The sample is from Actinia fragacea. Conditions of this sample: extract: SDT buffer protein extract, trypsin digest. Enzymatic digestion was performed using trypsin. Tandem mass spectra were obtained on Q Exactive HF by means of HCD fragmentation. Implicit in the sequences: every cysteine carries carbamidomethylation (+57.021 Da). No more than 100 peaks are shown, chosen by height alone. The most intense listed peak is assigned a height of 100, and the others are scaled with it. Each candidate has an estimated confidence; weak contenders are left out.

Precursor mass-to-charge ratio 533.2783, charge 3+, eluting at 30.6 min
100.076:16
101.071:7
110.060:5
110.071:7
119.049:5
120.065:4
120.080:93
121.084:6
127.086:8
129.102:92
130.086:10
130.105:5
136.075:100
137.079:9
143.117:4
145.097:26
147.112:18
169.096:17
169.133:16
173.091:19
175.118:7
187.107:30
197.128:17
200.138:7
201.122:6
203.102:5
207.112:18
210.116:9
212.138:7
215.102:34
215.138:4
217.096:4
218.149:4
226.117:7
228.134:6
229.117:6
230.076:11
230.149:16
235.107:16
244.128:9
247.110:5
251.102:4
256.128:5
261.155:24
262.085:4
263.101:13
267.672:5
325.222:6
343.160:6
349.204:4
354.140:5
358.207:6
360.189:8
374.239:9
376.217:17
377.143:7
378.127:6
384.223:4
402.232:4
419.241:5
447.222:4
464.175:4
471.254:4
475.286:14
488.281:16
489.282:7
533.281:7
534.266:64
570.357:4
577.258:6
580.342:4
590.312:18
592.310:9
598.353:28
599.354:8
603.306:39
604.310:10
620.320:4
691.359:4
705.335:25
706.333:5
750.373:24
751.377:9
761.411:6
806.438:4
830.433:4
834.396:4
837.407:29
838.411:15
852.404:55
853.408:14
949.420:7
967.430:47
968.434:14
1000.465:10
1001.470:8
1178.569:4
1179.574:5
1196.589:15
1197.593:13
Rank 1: ATTKPVYSFDNLNK
Estimated confidence: firm
Elemental formula: C72H112N18O23
Calculated mass: 1596.8148 Da
Precursor error: -1.1 ppm
Share of listed intensity explained: 62%
Order not fixed by the main ion series: A1-T2, T3-K4, P5-V6
Fragment matches:
y(1) 147.112
y(2) 261.155
y(3) 374.239
y(4) 488.281
y(5) 603.306
y(6) 750.373
y(7) 837.407
y(8) 1000.465
y(10) 1196.589
b(2) 173.091
b(4) 402.232
b(6) 598.353
b(7) 761.411
y(1)-H2O 129.102
y(1)-NH3 130.086
y(2)-NH3 244.128
y(4)-NH3 471.254
y(10)-H2O 1178.569
b(3)-H2O 256.128
b(4)-H2O 384.223
b(6)-H2O 580.342
b(8)-H2O 830.433
a(2) 145.097
a(6) 570.357
int(PV-CO) 169.133
int(PV) 197.128
int(NL-CO) 200.138
int(TT) 203.102
int(SF-CO) 207.112
int(TK-H2O) 212.138
int(SF-H2O) 217.096
int(NL) 228.134
int(DN) 230.076
int(TK) 230.149
int(SF) 235.107
int(YS) 251.102
int(FD) 263.101
int(KPV) 325.222
int(DNL) 343.160
int(PVY) 360.189
int(FDN) 377.143
int(PVYS) 447.222
int(SFDN) 464.175
Imm-F 120.080
Imm-Y 136.075
Imm-F iso1 121.084
y(1)-H2O iso1 130.105
Imm-Y iso1 137.079
y(4) iso1 489.282
b(6) iso1 599.354
y(5) iso1 604.310
y(6) iso1 751.377
y(7) iso1 838.411
y(8) iso1 1001.470
y(10)-H2O iso1 1179.574
y(10) iso1 1197.593